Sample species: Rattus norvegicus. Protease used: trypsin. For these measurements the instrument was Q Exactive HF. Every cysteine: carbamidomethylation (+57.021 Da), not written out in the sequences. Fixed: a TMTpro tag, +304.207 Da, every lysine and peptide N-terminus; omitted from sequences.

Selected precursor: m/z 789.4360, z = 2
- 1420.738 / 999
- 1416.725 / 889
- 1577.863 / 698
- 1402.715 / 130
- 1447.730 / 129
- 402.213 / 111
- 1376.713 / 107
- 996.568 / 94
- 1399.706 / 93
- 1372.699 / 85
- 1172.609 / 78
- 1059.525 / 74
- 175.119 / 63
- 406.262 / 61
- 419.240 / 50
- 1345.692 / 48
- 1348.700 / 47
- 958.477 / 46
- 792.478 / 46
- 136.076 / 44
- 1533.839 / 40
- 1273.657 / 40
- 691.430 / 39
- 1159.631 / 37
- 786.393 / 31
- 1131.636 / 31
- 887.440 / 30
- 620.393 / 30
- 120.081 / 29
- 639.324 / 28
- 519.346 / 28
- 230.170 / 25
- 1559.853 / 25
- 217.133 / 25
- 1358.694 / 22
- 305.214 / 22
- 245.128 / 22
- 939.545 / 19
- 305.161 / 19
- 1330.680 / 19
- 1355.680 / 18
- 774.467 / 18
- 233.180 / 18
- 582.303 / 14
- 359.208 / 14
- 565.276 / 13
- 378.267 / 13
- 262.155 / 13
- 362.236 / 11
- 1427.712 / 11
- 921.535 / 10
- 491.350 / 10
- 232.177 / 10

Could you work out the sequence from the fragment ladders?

The 2+ precursor ion, m/z 789.4360, has neutral mass 1576.857 Da.

y ladder as read from the C-terminus, with water plus a proton (19.018) as the base:
y1 175.119: +156.101 = R
y3 419.240: +244.121 = possibly F + P, or L/I + M (order not shown)
y4 582.303: +163.063 = Y
y5 639.324: +57.021 = G
y6 786.393: +147.069 = F
y7 887.440: +101.047 = T
y8 958.477: +71.037 = A
y9 1059.525: +101.048 = T
y10 1172.609: +113.084 = L/I
Last y -> MH+ (whole peptide): 405.26 = T with the terminal +304.21

b ions: N-terminus first, starting mass one proton (1.007):
b1 406.262: +405.255 = T with the terminal +304.21
b2 519.346: +113.084 = L/I
b3 620.393: +101.047 = T
b4 691.430: +71.037 = A
b5 792.478: +101.048 = T
b6 939.545: +147.067 = F
b7 996.568: +57.023 = G
b8 1159.631: +163.063 = Y
The gap from the last b ion to the whole peptide (MH+, less water) is 400.22, which corresponds to an unread stretch

These singly charged ions give only part of the sequence: TLTATFGY[gap 244.121]R. I and L are not distinguished.

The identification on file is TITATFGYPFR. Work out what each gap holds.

PF accounts for the 244.121 gap (calc. 244.121).
Whole peptide: calculated 1576.857 Da, measured 1576.857.

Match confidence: very high, 99%
Assigned peaks:
  175.119 y1
  419.240 y3
  582.303 y4
  639.324 y5
  786.393 y6
  887.440 y7
  958.477 y8
  1059.525 y9
  1172.609 y10
  406.262 b1
  519.346 b2
  620.393 b3
  691.430 b4
  792.478 b5
  939.545 b6
  996.568 b7
  1159.631 b8
  305.161 y2-NH3
  402.213 y3-NH3
  565.276 y4-NH3
  774.467 b5-H2O
  921.535 b6-H2O
  378.267 a1
  491.350 a2
  1131.636 a8
  1577.863 p
  120.081 imm(F)
  136.076 imm(Y)
  305.214 cleaved tag